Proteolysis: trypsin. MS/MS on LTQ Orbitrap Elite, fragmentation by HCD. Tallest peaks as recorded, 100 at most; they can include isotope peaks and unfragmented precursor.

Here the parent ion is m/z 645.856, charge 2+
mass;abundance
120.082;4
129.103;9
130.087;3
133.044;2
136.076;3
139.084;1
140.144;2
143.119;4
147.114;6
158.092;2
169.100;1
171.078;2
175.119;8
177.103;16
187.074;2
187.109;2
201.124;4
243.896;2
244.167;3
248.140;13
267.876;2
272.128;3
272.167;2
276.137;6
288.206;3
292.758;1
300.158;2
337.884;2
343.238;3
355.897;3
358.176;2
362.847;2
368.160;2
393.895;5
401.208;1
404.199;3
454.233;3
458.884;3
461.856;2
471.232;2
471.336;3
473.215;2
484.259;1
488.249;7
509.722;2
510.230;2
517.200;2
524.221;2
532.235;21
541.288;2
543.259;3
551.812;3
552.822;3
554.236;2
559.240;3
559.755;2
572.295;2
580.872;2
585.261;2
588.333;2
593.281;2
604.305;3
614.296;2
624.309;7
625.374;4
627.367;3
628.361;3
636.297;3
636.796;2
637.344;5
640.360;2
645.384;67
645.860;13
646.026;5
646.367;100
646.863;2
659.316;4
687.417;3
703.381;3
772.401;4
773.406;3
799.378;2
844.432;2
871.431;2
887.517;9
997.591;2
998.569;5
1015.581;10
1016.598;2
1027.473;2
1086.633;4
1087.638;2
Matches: {"(cam)-FAQSLTDKPVK": 0.85}
Mods: carbamidomethylation on the N-terminus
Molecular formula: C58H95N15O18
Explained intensity: 25%
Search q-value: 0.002
Observed mass: 1289.697 Da
Order not shown by the fragments: S4-L5, T6-D7, P9-V10
Peak labels: y1 147.114; y3 343.238; y4 471.336; y6 687.417; y8 887.517; y9 1015.581; y10 1086.633; b2 276.137; b3 404.199; b5 604.305; y1-H2O 129.103; y1-NH3 130.087; y9-H2O 997.591; y9-NH3 998.569; b4-H2O 473.215; a1 177.103; a2 248.140; precursor-NH3^2 637.344; precursor^2 645.860; immonium F 120.082; y10 isotope 1087.638